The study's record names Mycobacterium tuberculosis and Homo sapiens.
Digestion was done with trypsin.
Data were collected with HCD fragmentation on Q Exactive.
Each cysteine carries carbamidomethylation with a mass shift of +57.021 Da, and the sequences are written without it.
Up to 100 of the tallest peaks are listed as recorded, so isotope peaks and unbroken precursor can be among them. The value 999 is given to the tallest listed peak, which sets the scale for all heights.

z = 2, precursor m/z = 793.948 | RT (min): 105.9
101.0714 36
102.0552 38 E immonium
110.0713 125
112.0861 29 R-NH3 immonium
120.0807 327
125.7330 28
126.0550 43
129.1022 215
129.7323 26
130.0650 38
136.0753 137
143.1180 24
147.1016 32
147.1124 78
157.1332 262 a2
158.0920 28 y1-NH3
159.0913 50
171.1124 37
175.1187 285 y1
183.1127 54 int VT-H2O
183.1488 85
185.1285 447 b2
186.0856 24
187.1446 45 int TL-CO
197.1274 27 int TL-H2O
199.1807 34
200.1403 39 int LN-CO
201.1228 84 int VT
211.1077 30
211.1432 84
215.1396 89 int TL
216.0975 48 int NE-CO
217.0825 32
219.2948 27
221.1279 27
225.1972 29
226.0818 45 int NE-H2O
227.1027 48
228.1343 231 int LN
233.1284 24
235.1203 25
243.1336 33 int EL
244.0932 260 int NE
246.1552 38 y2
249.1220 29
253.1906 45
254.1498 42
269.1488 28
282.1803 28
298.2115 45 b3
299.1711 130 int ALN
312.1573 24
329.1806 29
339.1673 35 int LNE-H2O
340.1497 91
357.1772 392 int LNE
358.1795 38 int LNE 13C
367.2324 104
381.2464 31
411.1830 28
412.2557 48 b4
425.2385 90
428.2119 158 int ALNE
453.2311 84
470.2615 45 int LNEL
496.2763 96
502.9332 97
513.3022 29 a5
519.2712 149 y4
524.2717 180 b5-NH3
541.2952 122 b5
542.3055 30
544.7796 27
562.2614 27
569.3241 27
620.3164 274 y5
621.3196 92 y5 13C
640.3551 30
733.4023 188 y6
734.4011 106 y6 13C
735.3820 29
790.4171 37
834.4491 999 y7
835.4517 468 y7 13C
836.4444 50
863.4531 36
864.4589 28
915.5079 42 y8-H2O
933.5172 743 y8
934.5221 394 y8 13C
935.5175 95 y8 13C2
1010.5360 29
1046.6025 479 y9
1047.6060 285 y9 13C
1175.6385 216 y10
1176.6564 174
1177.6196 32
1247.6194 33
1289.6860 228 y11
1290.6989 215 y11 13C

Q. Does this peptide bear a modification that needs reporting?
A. No modifications to list.

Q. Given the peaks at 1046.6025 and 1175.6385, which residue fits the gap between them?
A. Gap of 129.0360 observed, consistent with residue mass 129.0426 for glutamate (E).

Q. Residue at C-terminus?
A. Arginine, i.e. R.

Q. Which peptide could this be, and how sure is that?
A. LALNELVTLTCLAR
Estimated confidence: 0.99

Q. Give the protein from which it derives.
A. Immunoglobulin alpha-2 heavy chain (P0DOX2, Homo sapiens), residues 342 to 355 (not unique: other genes encoding it, 2).

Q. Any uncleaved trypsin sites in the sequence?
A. Zero missed sites.